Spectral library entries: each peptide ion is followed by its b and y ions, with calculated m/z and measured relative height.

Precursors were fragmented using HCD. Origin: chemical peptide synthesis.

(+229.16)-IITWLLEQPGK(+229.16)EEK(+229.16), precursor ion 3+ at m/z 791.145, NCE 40
343.2543,1000 b1
376.2757,870 y1
456.3383,660 b2
1145.6930,630 y6
557.3860,600 b3
743.4653,550 b4
573.3502,530 y6^2+
856.5494,480 b5
1098.6760,310 b7
634.3609,220 y3
969.6335,220 b6
1048.6403,160 y5
505.3183,150 y2
1515.8783,120 y9
1226.7346,110 b8
814.9848,100 y10^2+
758.4427,90 y9^2+
1273.7516,90 y7
637.3795,80 y7^2+
701.9008,80 y8^2+

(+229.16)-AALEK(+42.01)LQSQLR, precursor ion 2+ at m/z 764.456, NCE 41
301.2073,1000 b1
175.1190,970 y1
372.2444,870 b2
784.4766,780 b5
614.3711,710 b4
485.3285,510 b3
914.5418,280 y7
897.5607,230 b6
503.2936,190 y4
288.2030,180 y2
744.4363,180 y6
392.7419,160 b5^2+
1227.7056,150 y10
1043.5844,130 y8
416.2616,110 y3
1156.6685,100 y9
1025.6193,90 b7
1112.6512,30 b8

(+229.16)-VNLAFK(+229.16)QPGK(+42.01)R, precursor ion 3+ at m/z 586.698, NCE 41
499.2987,1000 y4
175.1190,900 y1
443.2816,870 b2
566.3682,830 b6^2+
630.3975,730 b7^2+
329.2386,640 b1
556.3656,620 b3
627.4027,580 b4
715.4275,410 y10^2+
601.8640,260 y8^2+
774.4711,260 b5
792.4873,260 b10^2+
707.4346,220 b9^2+
1131.6836,160 y7
658.4060,150 y9^2+
1202.7207,150 y8
1429.8477,100 y10
492.8112,90 y6^2+
984.6152,90 y6
402.2459,80 y3
345.2245,50 y2

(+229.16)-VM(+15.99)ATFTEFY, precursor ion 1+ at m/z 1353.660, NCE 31
329.2386,1000 b1
1025.5175,952 b7
648.3588,810 b4
795.4272,595 b5
896.4749,500 b6
476.2740,452 b2
547.3112,428 b3
1172.5859,405 b8
329.1496,71 y2

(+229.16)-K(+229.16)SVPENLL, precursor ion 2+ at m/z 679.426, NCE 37
557.3370,1000 b6^2+
500.3156,690 b5^2+
674.4601,310 b2
773.5286,280 b3
587.4281,240 b1
613.8791,100 b7^2+
1113.6669,100 b6
245.1860,60 y2
999.6239,60 b5
435.7943,50 b4^2+
585.3243,50 y5
132.1019,30 y1

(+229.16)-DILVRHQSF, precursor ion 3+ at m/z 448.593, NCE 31
166.0863,1000 y1
482.3005,670 b6^2+
546.3298,600 b7^2+
413.7710,490 b5^2+
458.2812,410 b2
253.1183,340 y2
589.8458,320 b8^2+
571.3653,200 b3
345.1971,150 b1
826.5348,90 b5
670.4337,80 b4
674.3369,70 y5
773.4053,60 y6
963.5937,20 b6
518.2358,10 y4
886.4894,10 y7